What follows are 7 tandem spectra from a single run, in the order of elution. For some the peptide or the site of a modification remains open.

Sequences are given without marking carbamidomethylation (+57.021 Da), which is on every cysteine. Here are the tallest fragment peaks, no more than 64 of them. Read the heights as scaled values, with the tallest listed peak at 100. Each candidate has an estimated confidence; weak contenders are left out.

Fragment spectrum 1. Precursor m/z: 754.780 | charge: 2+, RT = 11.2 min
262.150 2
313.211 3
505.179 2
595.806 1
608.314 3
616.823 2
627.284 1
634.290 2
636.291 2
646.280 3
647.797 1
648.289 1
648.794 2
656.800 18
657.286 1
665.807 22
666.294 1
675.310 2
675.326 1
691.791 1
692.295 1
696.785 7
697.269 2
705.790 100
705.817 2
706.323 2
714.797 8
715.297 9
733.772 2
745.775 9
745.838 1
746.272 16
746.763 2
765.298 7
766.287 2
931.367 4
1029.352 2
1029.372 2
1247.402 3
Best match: RRS[+79.9663]PS[+79.9663]PYY[+79.9663]SR [very weak]
Observed mass: 1507.545 Da
Identified fragments:
262.150 2 y2
313.211 3 b2
505.179 2 y3
595.806 1 ?
608.314 3 ?
616.823 2 ?
627.284 1 ?
634.290 2 ?
636.291 2 ?
646.280 3 b5-98
647.797 1 ?
648.289 1 ?
648.794 2 ?
656.800 18 ?
657.286 1 ?
665.807 22 ?
666.294 1 ?
675.310 2 ?
675.326 1 ?
691.791 1 ?
692.295 1 ?
696.785 7 ?
697.269 2 ?
705.790 100 parent-98^2
705.817 2 ?
706.323 2 ?
714.797 8 ?
715.297 9 ?
733.772 2 ?
745.775 9 parent-18^2
745.838 1 ?
746.272 16 parent-17^2
746.763 2 ?
765.298 7 y5
766.287 2 ?
931.367 4 y7-98
1029.352 2 y7
1029.372 2 ?
1247.402 3 b8

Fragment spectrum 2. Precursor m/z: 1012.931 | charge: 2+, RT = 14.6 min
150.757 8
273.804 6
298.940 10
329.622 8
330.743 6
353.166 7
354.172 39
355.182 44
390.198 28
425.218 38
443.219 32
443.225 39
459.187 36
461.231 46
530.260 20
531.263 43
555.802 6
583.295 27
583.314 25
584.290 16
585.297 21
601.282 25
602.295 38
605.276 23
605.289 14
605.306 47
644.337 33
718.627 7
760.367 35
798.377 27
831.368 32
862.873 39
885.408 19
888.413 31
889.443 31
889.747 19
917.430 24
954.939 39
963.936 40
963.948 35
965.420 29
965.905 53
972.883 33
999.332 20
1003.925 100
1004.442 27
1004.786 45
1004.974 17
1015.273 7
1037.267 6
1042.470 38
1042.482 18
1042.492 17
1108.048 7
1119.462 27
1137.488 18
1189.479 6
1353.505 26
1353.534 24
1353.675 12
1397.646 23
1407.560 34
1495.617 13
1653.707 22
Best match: ASAAAASAASGS[+79.9663]PGPGEGSAGGEK [weak]; alternatively ASAAAASAAS[+79.9663]GSPGPGEGSAGGEK [very weak]
The peaks do not settle the modification site.
Observed mass: 2023.847 Da
Identified fragments, assuming the first:
150.757 8 ?
273.804 6 ?
298.940 10 ?
329.622 8 ?
330.743 6 ?
353.166 7 ?
354.172 39 b5-18
355.182 44 ?
390.198 28 y4
425.218 38 b6-18
443.219 32 ?
443.225 39 b6
459.187 36 ?
461.231 46 y5
530.260 20 b7
531.263 43 ?
555.802 6 ?
583.295 27 b8-18
583.314 25 ?
584.290 16 ?
585.297 21 ?
601.282 25 b8
602.295 38 ?
605.276 23 ?
605.289 14 y7
605.306 47 ?
644.337 33 ?
718.627 7 ?
760.367 35 ?
798.377 27 b11-18
831.368 32 ?
862.873 39 y20^2
885.408 19 b12-98
888.413 31 y10
889.443 31 ?
889.747 19 ?
917.430 24 ?
954.939 39 ?
963.936 40 ?
963.948 35 parent-98^2
965.420 29 ?
965.905 53 ?
972.883 33 ?
999.332 20 ?
1003.925 100 parent-18^2
1004.442 27 ?
1004.786 45 ?
1004.974 17 ?
1015.273 7 ?
1037.267 6 ?
1042.470 38 ?
1042.482 18 y12
1042.492 17 ?
1108.048 7 ?
1119.462 27 b14-18
1137.488 18 ?
1189.479 6 ?
1353.505 26 ?
1353.534 24 y15
1353.675 12 ?
1397.646 23 y17-98
1407.560 34 y16-17
1495.617 13 y17
1653.707 22 y19

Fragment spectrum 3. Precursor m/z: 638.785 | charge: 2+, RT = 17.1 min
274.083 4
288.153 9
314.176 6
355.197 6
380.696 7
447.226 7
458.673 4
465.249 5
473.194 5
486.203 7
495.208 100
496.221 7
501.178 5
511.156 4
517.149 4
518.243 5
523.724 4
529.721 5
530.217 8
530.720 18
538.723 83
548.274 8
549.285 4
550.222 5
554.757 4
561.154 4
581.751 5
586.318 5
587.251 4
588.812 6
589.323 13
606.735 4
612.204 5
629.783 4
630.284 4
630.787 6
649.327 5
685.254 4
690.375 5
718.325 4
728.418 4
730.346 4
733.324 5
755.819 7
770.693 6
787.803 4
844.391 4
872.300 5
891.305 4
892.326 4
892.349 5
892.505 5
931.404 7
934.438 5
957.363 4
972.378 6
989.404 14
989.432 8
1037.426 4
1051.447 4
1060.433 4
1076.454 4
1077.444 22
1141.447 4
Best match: SLSPY[+79.9663]TTSANR [very strong]
Formula: C50H82N15O22P
Monoisotopic mass: 1275.5496 Da
Observed mass: 1275.555 Da
Residues the ladder does not order: S1-L2, S8-R11
Identified fragments:
274.083 4 ?
288.153 9 b3
314.176 6 ?
355.197 6 ?
380.696 7 ?
447.226 7 y4
458.673 4 ?
465.249 5 ?
473.194 5 ?
486.203 7 y8-18^2
495.208 100 y8^2
496.221 7 ?
501.178 5 ?
511.156 4 ?
517.149 4 ?
518.243 5 ?
523.724 4 ?
529.721 5 y9-18^2
530.217 8 y9-17^2
530.720 18 ?
538.723 83 y9^2
548.274 8 y5
549.285 4 ?
550.222 5 ?
554.757 4 ?
561.154 4 ?
581.751 5 ?
586.318 5 ?
587.251 4 ?
588.812 6 ?
589.323 13 ?
606.735 4 ?
612.204 5 ?
629.783 4 parent-18^2
630.284 4 parent-18^2 isotope
630.787 6 parent-18^2 2nd isotope
649.327 5 y6
685.254 4 ?
690.375 5 ?
718.325 4 ?
728.418 4 ?
730.346 4 ?
733.324 5 ?
755.819 7 ?
770.693 6 ?
787.803 4 ?
844.391 4 ?
872.300 5 ?
891.305 4 ?
892.326 4 ?
892.349 5 y7
892.505 5 ?
931.404 7 ?
934.438 5 ?
957.363 4 ?
972.378 6 y8-17
989.404 14 y8
989.432 8 ?
1037.426 4 ?
1051.447 4 ?
1060.433 4 ?
1076.454 4 y9
1077.444 22 ?
1141.447 4 ?

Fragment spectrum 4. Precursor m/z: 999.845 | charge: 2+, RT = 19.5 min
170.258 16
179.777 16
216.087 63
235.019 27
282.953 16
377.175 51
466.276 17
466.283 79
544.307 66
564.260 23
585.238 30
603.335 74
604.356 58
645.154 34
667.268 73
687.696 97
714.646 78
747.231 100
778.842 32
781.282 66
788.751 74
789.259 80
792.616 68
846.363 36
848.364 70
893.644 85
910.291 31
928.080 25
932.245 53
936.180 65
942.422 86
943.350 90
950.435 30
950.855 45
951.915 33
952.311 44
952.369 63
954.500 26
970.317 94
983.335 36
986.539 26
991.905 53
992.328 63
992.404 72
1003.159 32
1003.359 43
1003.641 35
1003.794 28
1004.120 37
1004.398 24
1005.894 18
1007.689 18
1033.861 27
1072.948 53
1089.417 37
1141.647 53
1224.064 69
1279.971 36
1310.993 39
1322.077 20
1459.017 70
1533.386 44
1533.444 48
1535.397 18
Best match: unknown
Observed mass: 1997.675 Da

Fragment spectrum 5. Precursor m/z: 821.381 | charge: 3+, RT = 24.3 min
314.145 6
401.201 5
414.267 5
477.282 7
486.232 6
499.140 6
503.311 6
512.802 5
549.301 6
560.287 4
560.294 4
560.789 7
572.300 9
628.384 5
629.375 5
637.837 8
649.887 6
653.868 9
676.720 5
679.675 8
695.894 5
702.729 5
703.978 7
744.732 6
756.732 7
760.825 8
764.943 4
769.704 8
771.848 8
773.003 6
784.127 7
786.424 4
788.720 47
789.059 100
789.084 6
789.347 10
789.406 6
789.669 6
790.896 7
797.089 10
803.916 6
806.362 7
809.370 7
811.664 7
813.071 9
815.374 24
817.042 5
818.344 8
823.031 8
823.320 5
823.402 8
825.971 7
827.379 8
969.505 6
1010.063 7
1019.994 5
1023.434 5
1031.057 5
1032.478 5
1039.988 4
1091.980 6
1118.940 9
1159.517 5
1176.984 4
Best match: SGTT[+79.9663]PKPVINST[+79.9663]PGRT[+79.9663]PLRDK [very weak]; alternatively S[+79.9663]GTT[+79.9663]PKPVINSTPGRT[+79.9663]PLRDK [very weak]; alternatively SGTT[+79.9663]PKPVINS[+79.9663]TPGRT[+79.9663]PLRDK [very weak]; alternatively S[+79.9663]GT[+79.9663]T[+79.9663]PKPVINSTPGRTPLRDK [very weak]
The peaks do not settle the modification site.
Observed mass: 2461.121 Da
Identified fragments, assuming the first:
314.145 6 ?
401.201 5 ?
414.267 5 ?
477.282 7 ?
486.232 6 ?
499.140 6 ?
503.311 6 ?
512.802 5 ?
549.301 6 ?
560.287 4 y9^2
560.294 4 ?
560.789 7 ?
572.300 9 ?
628.384 5 y5
629.375 5 ?
637.837 8 ?
649.887 6 ?
653.868 9 ?
676.720 5 ?
679.675 8 ?
695.894 5 ?
702.729 5 ?
703.978 7 ?
744.732 6 ?
756.732 7 ?
760.825 8 ?
764.943 4 ?
769.704 8 ?
771.848 8 ?
773.003 6 ?
784.127 7 ?
786.424 4 ?
788.720 47 parent-98^3
789.059 100 parent-98^3 isotope
789.084 6 ?
789.347 10 ?
789.406 6 ?
789.669 6 ?
790.896 7 ?
797.089 10 ?
803.916 6 ?
806.362 7 ?
809.370 7 ?
811.664 7 ?
813.071 9 ?
815.374 24 parent-18^3
817.042 5 ?
818.344 8 ?
823.031 8 ?
823.320 5 ?
823.402 8 ?
825.971 7 ?
827.379 8 b15^2
969.505 6 y17-98^2
1010.063 7 ?
1019.994 5 ?
1023.434 5 ?
1031.057 5 ?
1032.478 5 ?
1039.988 4 ?
1091.980 6 b19-18^2
1118.940 9 ?
1159.517 5 y19^2
1176.984 4 ?

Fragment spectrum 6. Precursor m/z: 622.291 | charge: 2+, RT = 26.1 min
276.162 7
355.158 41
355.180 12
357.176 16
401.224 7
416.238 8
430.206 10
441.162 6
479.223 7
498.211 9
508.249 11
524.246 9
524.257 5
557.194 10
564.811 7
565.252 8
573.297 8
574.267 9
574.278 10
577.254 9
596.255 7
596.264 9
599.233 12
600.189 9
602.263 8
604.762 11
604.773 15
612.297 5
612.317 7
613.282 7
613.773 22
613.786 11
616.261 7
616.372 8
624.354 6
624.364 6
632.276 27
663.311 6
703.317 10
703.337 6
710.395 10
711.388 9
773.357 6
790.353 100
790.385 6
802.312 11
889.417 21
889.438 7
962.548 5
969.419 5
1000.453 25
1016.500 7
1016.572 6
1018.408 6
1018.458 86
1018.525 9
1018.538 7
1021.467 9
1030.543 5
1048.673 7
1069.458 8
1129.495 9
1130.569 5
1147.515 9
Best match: PQEVSAY[+79.9663]LTR [very strong]
Formula: C51H83N14O20P
Monoisotopic mass: 1242.5646 Da
Observed mass: 1242.567 Da
Residues the ladder does not order: P1-Q2, Y7-T9
Identified fragments:
276.162 7 ?
355.158 41 b3
355.180 12 ?
357.176 16 int QEV
401.224 7 ?
416.238 8 ?
430.206 10 ?
441.162 6 ?
479.223 7 ?
498.211 9 ?
508.249 11 ?
524.246 9 ?
524.257 5 ?
557.194 10 ?
564.811 7 ?
565.252 8 y9-17^2
573.297 8 parent-98^2
574.267 9 ?
574.278 10 ?
577.254 9 ?
596.255 7 ?
596.264 9 ?
599.233 12 ?
600.189 9 ?
602.263 8 ?
604.762 11 ?
604.773 15 ?
612.297 5 b6
612.317 7 ?
613.282 7 parent-18^2
613.773 22 parent-17^2
613.786 11 ?
616.261 7 ?
616.372 8 ?
624.354 6 ?
624.364 6 ?
632.276 27 y4
663.311 6 ?
703.317 10 y5
703.337 6 ?
710.395 10 ?
711.388 9 ?
773.357 6 ?
790.353 100 y6
790.385 6 ?
802.312 11 ?
889.417 21 y7
889.438 7 ?
962.548 5 ?
969.419 5 ?
1000.453 25 y8-18
1016.500 7 ?
1016.572 6 ?
1018.408 6 ?
1018.458 86 y8
1018.525 9 ?
1018.538 7 ?
1021.467 9 ?
1030.543 5 ?
1048.673 7 ?
1069.458 8 b9
1129.495 9 y9-17
1130.569 5 ?
1147.515 9 ?

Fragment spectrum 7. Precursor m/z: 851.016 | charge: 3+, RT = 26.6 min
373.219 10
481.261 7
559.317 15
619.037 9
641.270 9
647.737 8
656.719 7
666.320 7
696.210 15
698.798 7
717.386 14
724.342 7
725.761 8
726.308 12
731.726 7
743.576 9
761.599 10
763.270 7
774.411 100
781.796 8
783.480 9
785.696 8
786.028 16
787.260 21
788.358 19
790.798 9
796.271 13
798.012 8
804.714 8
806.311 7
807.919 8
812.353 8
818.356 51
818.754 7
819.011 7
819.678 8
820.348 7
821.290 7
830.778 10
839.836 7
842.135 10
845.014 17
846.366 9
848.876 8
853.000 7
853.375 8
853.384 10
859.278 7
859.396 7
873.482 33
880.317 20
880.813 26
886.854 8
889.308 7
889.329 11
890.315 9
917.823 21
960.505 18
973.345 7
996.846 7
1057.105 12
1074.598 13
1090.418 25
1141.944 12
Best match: KRTS[+79.9663]S[+79.9663]TCS[+79.9663]NESLSVGGTSVTPR [very weak]; alternatively KRT[+79.9663]S[+79.9663]STCS[+79.9663]NESLSVGGTSVTPR [very weak]; alternatively KRTS[+79.9663]ST[+79.9663]CS[+79.9663]NESLSVGGTSVTPR [very weak]; alternatively KRT[+79.9663]SS[+79.9663]TCS[+79.9663]NESLSVGGTSVTPR [very weak]
The peaks do not settle the modification site.
Observed mass: 2550.026 Da
Identified fragments, assuming the first:
373.219 10 y3
481.261 7 ?
559.317 15 y5
619.037 9 ?
641.270 9 ?
647.737 8 ?
656.719 7 ?
666.320 7 ?
696.210 15 b10^2
698.798 7 ?
717.386 14 y7
724.342 7 ?
725.761 8 ?
726.308 12 ?
731.726 7 ?
743.576 9 ?
761.599 10 ?
763.270 7 ?
774.411 100 y8
781.796 8 ?
783.480 9 ?
785.696 8 ?
786.028 16 ?
787.260 21 b12-18^2
788.358 19 ?
790.798 9 b13-98^2
796.271 13 b12^2
798.012 8 ?
804.714 8 ?
806.311 7 ?
807.919 8 ?
812.353 8 ?
818.356 51 parent-98^3
818.754 7 ?
819.011 7 ?
819.678 8 ?
820.348 7 ?
821.290 7 b6
830.778 10 b13-18^2
839.836 7 ?
842.135 10 ?
845.014 17 parent-18^3
846.366 9 ?
848.876 8 ?
853.000 7 ?
853.375 8 ?
853.384 10 ?
859.278 7 ?
859.396 7 ?
873.482 33 y9
880.317 20 b14-18^2
880.813 26 b14-17^2
886.854 8 ?
889.308 7 b14^2
889.329 11 ?
890.315 9 ?
917.823 21 b15^2
960.505 18 y10
973.345 7 ?
996.846 7 b17^2
1057.105 12 ?
1074.598 13 ?
1090.418 25 ?
1141.944 12 ?

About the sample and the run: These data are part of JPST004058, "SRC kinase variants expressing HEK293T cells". Sample source (organism): Homo sapiens. Digested with trypsin.